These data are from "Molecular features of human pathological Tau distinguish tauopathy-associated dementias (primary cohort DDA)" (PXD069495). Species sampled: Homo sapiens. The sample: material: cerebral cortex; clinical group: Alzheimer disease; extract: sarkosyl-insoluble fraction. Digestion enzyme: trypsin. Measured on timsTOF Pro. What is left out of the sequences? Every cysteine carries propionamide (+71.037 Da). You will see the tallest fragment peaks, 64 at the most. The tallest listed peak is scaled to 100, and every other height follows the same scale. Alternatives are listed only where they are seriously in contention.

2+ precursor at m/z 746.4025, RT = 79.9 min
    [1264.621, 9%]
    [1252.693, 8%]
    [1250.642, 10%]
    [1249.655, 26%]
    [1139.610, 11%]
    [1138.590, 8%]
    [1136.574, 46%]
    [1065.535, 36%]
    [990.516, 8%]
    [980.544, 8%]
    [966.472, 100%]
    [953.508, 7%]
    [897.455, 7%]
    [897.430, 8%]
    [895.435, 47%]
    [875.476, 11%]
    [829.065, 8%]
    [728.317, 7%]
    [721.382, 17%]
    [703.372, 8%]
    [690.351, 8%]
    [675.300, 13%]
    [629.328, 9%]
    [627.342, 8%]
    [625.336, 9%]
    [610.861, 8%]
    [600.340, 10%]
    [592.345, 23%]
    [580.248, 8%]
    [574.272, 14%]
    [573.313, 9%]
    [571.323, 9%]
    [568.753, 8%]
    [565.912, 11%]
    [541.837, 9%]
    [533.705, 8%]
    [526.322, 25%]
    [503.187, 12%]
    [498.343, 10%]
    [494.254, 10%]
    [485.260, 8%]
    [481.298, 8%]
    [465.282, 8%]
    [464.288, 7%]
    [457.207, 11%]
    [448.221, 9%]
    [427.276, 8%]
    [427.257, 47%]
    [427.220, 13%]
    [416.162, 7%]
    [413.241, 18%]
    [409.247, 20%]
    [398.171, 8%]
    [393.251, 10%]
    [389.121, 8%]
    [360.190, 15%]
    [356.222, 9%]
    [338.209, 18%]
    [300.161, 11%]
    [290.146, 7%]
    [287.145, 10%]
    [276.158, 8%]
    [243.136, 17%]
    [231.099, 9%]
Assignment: ELLAVACEQFLGK 99%
Mods: only the fixed ones
Chemical formula: C67H110N16O20S
Calculated mass: 1490.7803 Da
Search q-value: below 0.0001
Protein match: Flotillin-2 (FLOT2, Q14254)
Residues: 82-94
Organism: Homo sapiens
Measured neutral mass: 1490.790 Da
Identified fragments: 464.29: y4, 592.35: y5, 721.38: y6, 895.44: y7, 448.22: y7^2, 966.47: y8, 1065.54: y9, 1136.57: y10, 1249.66: y11, 625.34: y11^2, 243.14: b2, 356.22: b3, 427.26: b4, 526.32: b5, 703.37: y6-18, 338.21: b3-18, 409.25: b4-18